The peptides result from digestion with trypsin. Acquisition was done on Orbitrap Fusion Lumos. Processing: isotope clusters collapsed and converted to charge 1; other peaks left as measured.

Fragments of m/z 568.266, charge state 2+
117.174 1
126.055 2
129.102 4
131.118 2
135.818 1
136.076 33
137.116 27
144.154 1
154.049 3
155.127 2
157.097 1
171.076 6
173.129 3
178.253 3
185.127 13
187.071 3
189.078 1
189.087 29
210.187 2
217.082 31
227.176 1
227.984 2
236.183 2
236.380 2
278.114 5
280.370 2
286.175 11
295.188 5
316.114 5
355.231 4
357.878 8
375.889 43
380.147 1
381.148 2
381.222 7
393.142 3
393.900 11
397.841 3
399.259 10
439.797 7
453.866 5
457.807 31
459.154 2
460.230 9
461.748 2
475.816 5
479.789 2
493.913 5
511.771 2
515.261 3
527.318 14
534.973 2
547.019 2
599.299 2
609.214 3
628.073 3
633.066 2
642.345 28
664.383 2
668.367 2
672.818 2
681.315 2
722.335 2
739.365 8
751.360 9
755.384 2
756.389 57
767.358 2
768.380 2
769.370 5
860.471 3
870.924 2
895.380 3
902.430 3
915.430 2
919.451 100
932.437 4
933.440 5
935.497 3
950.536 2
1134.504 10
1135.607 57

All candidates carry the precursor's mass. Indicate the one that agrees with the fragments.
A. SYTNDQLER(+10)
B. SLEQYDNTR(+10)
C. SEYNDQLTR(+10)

C, which is SEYNDQLTR(+10). b and y ions matched to peaks: 1 for A, 2 for B and 11 for C.

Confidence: 0.99
Identified fragments: 919.45 y7, 756.39 y6, 136.08 imm. Y, 217.08 b2, 189.09 a2, 642.35 y5, 527.32 y4, 185.13 y1, 286.18 y2, 399.26 y3, 460.23 y7++, 739.37 y6-NH3, 278.11 internal-YN, 902.43 y7-NH3, 393.14 internal-YND, 609.21 b5, 380.15 b3